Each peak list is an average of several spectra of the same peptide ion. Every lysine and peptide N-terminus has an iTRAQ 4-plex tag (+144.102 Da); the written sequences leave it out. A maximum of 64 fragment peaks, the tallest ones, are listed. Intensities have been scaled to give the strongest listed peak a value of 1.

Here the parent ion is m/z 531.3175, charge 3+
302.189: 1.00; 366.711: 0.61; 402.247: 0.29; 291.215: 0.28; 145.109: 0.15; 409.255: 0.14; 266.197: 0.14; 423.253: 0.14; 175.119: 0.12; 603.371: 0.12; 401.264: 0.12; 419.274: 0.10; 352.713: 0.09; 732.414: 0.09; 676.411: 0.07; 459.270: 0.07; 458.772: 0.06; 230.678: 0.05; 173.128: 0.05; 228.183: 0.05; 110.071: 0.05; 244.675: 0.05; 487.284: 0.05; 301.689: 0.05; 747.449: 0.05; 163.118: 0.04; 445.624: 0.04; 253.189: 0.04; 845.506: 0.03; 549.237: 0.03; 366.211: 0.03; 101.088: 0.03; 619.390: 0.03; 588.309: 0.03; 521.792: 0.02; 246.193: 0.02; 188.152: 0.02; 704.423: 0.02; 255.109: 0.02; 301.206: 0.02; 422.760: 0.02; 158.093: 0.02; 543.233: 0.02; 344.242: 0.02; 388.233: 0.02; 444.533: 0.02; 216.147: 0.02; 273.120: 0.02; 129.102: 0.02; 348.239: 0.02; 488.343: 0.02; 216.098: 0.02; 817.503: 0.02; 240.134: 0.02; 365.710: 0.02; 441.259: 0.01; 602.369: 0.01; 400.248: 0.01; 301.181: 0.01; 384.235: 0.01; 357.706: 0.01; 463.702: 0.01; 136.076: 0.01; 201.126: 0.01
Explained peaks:
whole tag	145.109
internal SI-CO	173.128
a1	188.152
internal SI	201.126
internal AGS	216.098
b1	216.147
b2^2	244.675
y1	291.215
y4-NH3^2	301.689
b3^2	302.189
b4-H2O^2	357.706
b4^2	366.711
internal KD	388.233
y2-H2O	401.264
y2-NH3	402.247
y2	419.274
b5^2	423.253
b6^2	458.772
b7^2	487.284
b2	488.343
b8-H2O^2	521.792
y4-NH3	602.369
b3	603.371
y4	619.390
y5	676.411
a4	704.423
b4	732.414
y6	747.449
a5	817.503
b5	845.506
Plausible peptides: {"AKDELAGSIQK": 0.99}
Mods: only the fixed ones
Theoretical neutral mass: 1590.9306 Da
Bond coverage: 9 of 10
Protein match: Malate dehydrogenase 2, peroxisomal (PMDH2, Q9ZP05)
Order taken from the database: S8-I9

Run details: The biological material was derived from Arabidopsis thaliana. Fragmentation type: HCD.